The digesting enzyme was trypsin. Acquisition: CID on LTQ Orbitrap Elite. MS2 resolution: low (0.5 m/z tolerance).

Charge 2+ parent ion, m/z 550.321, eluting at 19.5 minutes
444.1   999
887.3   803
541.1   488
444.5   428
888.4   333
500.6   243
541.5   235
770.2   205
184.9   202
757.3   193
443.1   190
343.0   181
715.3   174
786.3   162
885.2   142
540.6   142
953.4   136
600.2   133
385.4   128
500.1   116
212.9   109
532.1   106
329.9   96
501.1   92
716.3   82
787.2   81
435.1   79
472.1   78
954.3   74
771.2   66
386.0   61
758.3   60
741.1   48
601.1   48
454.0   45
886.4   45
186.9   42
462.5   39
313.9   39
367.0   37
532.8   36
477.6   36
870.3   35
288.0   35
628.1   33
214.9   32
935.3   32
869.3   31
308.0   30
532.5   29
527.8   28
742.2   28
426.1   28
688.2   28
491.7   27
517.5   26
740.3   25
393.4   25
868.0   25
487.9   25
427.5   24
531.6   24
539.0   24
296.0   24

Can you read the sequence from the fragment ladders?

In neutral form, the 2+ precursor at m/z 550.321 has a mass of 1098.627 Da.

In the y series, reading runs from the C-terminus and begins at water plus a proton (19.018):
y? 343.0: +324.0 = a gap (residues unknown)
y? 472.1: +129.1 = E
y? 600.2: +128.1 = K/Q
y? 715.3: +115.1 = D
y? 786.3: +71.0 = A
y? 887.3: +101.0 = T
Last y ion to whole peptide (MH+): 212.3 = a mass that would fit D + P, or L/I + V

Beginning at a proton (1.007), read the b ions from the N-terminus:
b2 212.9: +211.9 = a mass that would fit D + P, or L/I + V
b3 313.9: +101.0 = T
b? 500.1: +186.2 = a mass that would fit W, or A + D, or E + G, or S + V
b? 628.1: +128.0 = K/Q
b? 757.3: +129.2 = E
b? 953.4: +196.1 = a mass that would fit P + V
Step from the final b ion to the whole peptide (MH+ - H2O): 128.2 = K/Q

Combined: {211.9}TAD(K/Q)E{196.1}(K/Q). These steps give only the mass of each gap.

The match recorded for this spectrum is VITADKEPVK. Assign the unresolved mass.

VI weighs 212.152, for the gap of 211.9.
PV weighs 196.121, for the gap of 196.1.
Peptide mass: 1098.628 Da (calculated).

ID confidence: 99%
What each peak is: 184.9 (a2); 212.9 (b2); 296.0 (b3-H2O); 313.9 (b3); 343.0 (y3); 367.0 (b4-H2O); 444.1 (y8^2); 472.1 (y4); 500.1 (b5); 500.6 (y9^2); 541.1 (prec-H2O^2); 600.2 (y5); 601.1 (y5 M+1); 628.1 (b6); 715.3 (y6); 716.3 (y6 M+1); 740.3 (b7-NH3); 757.3 (b7); 758.3 (b7 M+1); 786.3 (y7); 787.2 (y7 M+1); 869.3 (y8-H2O); 870.3 (y8-NH3); 887.3 (y8); 888.4 (y8 M+1); 935.3 (b9-H2O); 953.4 (b9); 954.3 (b9 M+1)